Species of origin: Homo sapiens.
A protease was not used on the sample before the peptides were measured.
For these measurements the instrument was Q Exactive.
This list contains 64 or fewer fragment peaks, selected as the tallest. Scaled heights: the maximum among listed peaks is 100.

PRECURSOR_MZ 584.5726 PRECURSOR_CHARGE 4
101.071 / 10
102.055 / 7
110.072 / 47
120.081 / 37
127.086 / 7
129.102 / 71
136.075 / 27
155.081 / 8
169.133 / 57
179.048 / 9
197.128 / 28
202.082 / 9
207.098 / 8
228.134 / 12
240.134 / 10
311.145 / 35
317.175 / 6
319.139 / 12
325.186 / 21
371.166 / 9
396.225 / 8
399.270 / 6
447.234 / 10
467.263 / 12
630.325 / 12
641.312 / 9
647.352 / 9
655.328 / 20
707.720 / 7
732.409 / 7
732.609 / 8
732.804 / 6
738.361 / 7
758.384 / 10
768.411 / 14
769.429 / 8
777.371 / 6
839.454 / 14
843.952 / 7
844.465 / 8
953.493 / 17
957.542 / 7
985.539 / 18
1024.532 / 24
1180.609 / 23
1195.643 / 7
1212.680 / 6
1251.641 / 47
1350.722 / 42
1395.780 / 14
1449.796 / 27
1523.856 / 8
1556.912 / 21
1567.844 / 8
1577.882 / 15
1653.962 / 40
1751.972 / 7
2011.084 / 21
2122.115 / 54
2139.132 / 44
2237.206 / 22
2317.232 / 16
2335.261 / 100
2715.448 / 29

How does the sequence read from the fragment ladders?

The precursor m/z of 584.5726 at charge 4+ translates to a neutral mass of 2334.261 Da.

Beginning at water plus a proton (19.018), read the y ions from the C-terminus:
y2 319.139: +300.121 = a gap that may be H + Y, or N + W (this step gives no order)
y3 447.234: +128.095 = K
y5 655.328: +208.094 = a gap that may be A + H (this step gives no order)
y6 768.411: +113.083 = L/I
y7 839.454: +71.043 = A
y8 953.493: +114.039 = N
y9 1024.532: +71.039 = A
y11 1180.609: +156.077 = a gap that may be G + V (this step gives no order)
y12 1251.641: +71.032 = A
y13 1350.722: +99.081 = V
y14 1449.796: +99.074 = V
y15 1577.882: +128.086 = K
y ion 2011.084: +433.202 = an unassigned stretch
y ion 2139.132: +128.048 = Q
Step from the final y ion to the whole peptide (MH+): 196.14 = a gap that may be P + V (this step gives no order)

b-ion series, N-terminus onward, starting at 1.007 (a proton):
b2 197.128: +196.121 = a gap that may be P + V (this step gives no order)
b3 325.186: +128.058 = Q
b4 396.225: +71.039 = A
b5 467.263: +71.038 = A
b6 630.325: +163.062 = Y
b7 758.384: +128.059 = Q
b9 985.539: +227.155 = a gap that may be A + R, or K + V (this step gives no order)
b ion 1212.680: +227.141 = a gap that may be A + R, or L/I + N, or Q + V (this step gives no order)
b ion 1751.972: +539.292 = an unassigned stretch

b 1212.680 plus y 1180.609 differs from the neutral mass plus two protons by 57.01 = G
b 1212.680 plus y 1024.532 differs from the neutral mass plus two protons by 99.06 = V
b 1751.972 plus y 655.328 differs from the neutral mass plus two protons by 71.02 = A
b 1751.972 plus y 447.234 differs from the neutral mass plus two protons by 137.07 = H

Combined: (196.121 Da)QAAYQKVVAGVANALAHK(300.121 Da). These steps give only the mass of each gap. Read L as L or I.

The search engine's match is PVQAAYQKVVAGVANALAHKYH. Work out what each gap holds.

Gap 196.121 -> PV (196.121)
Gap 300.121 -> YH (300.122)
Total: 2334.260 Da calculated, 2334.261 Da from the precursor.

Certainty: very strong, 99%
Labelled peaks: 319.139 (y2) | 447.234 (y3) | 655.328 (y5) | 768.411 (y6) | 839.454 (y7) | 953.493 (y8) | 1024.532 (y9) | 1180.609 (y11) | 1251.641 (y12) | 1350.722 (y13) | 1449.796 (y14) | 1577.882 (y15) | 647.352 (y18(3+)) | 2011.084 (y19) | 2139.132 (y20) | 197.128 (b2) | 325.186 (b3) | 396.225 (b4) | 467.263 (b5) | 630.325 (b6) | 758.384 (b7) | 985.539 (b9) | 1212.680 (b12) | 1567.844 (b16) | 1751.972 (b18) | 2122.115 (y20-17) | 1195.643 (b12-17) | 169.133 (a2) | 2335.261 (precursor) | 228.134 (internal VQ) | 101.071 (Imm-Q) | 110.072 (Imm-H) | 136.075 (Imm-Y)